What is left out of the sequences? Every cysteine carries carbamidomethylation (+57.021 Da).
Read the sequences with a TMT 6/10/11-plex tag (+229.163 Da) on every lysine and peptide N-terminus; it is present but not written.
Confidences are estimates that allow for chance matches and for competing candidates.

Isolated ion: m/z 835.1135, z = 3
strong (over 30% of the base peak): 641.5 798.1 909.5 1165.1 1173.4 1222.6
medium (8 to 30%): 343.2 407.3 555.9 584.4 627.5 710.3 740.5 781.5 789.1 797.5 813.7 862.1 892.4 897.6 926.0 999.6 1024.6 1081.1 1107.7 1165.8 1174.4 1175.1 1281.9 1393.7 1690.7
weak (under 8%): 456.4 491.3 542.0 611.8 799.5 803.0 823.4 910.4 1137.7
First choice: ILKPAEGNPTDQAGFSEDR, 99%
Molecular formula: C103[13C]8H177N27[15N]2O36 | Intensity explained: 82% | Backbone bonds with an ion: 16 of 18 | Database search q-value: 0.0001 | Protein match: Ankyrin repeat and LEM domain-containing protein 2 (ANKLE2, Q86XL3) | Residues: 137-155 | Protein's organism: Homo sapiens | Residues whose order the peaks leave open: P9-T10, S16-E17
Marked peaks: b1 343.2, b3(2+) 407.3, b2 456.4, b5(2+) 491.3, b6(2+) 555.9, b7(2+) 584.4, y11(2+) 611.8, b8(2+) 641.5, y6 710.3, b10(2+) 740.5, y7 781.5, b11-18(2+) or y15-17(2+) 789.1, y15(2+) 797.5, b11(2+) 798.1, b3 813.7, b12(2+) 862.1, y8-17 892.4, b13(2+) 897.6, y8 909.5, y8 13C 910.4, b14(2+) 926.0, b15(2+) 999.6, y17(2+) or y9 1024.6, y18(2+) 1081.1, b17(2+) 1107.7, b18(2+) 1165.1, y11 1222.6, b8 1281.9, y13 1393.7, y16 1690.7

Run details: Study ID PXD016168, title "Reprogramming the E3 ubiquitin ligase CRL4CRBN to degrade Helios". Sampled organism(s): Homo sapiens. Conditions of this sample: run type: fraction series; strain: Jurkat; material: cells; health: T-cell acute lymphoblastic leukemia cell line; time: 4 hours; tmt channels: vehicle (DMSO) x3, ALV1 1 µM, ALV2 1 µM; fraction: 12. Protease: trypsin. Tandem mass spectra were obtained on Orbitrap Fusion Lumos by means of CID fragmentation. MS2 resolution: low (0.5 m/z tolerance).